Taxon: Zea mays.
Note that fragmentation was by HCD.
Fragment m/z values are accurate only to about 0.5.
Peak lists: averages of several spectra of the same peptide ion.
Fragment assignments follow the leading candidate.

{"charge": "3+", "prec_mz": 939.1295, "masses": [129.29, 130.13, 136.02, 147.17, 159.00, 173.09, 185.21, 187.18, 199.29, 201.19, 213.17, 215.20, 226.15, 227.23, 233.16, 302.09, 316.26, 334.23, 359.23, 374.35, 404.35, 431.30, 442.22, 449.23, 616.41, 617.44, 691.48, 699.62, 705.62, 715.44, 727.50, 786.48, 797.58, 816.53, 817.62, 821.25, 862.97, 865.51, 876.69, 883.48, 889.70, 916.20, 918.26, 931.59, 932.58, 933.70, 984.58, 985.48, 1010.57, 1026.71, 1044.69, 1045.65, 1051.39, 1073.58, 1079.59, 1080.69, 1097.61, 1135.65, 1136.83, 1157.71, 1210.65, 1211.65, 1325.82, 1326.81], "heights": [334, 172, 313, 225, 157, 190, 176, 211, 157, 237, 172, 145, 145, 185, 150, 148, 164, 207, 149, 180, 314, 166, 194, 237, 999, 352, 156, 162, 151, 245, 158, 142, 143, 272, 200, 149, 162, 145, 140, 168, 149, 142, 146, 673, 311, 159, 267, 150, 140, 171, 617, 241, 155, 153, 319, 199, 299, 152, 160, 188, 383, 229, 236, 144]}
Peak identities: 129.29: y1-H2O, 147.17: y1, 201.19: b2, 359.23: a4, 404.35: y4, 442.22: b8++, 616.41: y6, 617.44: y6 iso1, 715.44: y7, 816.53: y8, 865.51: b8-H2O, 883.48: b8, 931.59: y9, 932.58: y9 iso1, 984.58: b9, 985.48: b9 iso1, 1044.69: y10, 1045.65: y10 iso1, 1051.39: b19++, 1079.59: b10-H2O, 1080.69: b10-H2O iso1, 1097.61: b10, 1157.71: y11, 1210.65: b11, 1211.65: b11 iso1, 1325.82: b12, 1326.81: b12 iso1
Leading candidate: SLEGLHDMTLIDGEM[+15.9949]IIDTVPDSGLK (prob. 99%)
Mods: oxidation on M15
Calculated mass: 2814.3667 Da
Explained intensity: 56%
Bonds covered: 14 of 25